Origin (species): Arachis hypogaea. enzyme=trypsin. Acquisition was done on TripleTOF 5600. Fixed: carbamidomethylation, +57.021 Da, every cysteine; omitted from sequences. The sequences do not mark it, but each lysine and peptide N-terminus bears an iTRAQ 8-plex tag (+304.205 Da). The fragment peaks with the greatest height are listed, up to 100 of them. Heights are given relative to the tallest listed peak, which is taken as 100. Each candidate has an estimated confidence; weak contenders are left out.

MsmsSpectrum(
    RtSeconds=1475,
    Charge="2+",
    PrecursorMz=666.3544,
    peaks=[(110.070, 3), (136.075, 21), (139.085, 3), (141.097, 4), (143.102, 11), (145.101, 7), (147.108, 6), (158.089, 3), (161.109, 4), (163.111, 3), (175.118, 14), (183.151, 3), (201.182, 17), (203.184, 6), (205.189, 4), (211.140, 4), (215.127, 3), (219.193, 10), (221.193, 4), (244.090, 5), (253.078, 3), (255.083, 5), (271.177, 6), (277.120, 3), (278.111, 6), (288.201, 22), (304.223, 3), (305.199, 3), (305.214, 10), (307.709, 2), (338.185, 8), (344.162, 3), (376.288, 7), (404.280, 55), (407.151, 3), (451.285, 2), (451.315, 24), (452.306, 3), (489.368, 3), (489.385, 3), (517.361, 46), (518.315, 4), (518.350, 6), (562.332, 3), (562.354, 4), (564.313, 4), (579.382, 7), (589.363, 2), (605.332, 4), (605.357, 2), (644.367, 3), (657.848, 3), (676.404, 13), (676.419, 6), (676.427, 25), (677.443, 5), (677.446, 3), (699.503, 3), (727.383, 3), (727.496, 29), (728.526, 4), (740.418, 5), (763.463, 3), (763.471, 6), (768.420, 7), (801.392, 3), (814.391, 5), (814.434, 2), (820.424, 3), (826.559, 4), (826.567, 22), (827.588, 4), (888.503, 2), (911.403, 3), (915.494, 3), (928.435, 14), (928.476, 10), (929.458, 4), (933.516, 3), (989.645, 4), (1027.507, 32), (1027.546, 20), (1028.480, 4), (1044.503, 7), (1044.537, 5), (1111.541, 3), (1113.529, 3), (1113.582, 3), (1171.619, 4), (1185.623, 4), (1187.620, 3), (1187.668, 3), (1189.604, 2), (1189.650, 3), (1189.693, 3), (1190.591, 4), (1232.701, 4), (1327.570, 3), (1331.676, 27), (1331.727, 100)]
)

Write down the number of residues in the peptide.
Residue count: 8.

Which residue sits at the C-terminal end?
Residue: arginine (R).

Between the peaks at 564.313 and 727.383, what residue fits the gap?
The distance between the peaks is 163.070, which fits the residue mass of tyrosine (Y), 163.063.

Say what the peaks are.
y1	175.118
y2	288.201
y4	564.313
y5	727.383
y7	928.435
b1	404.280
b2	518.315
b3	605.357
b4	768.420
b5	915.494
b6	1044.537
y2-NH3	271.177
b6-NH3	1027.507
a1	376.288
a4	740.418
prec-NH3(2+)	657.848
prec	1331.727
imm Y	136.075
intact tag	305.214

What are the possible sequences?
VNSYFELR, probability 99%

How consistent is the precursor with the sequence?
The computed m/z is 666.3667; the error is therefore -18.4 ppm.

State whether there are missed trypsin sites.
No missed cleavages.

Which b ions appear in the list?
b1, b2, b3, b4, b5 and b6.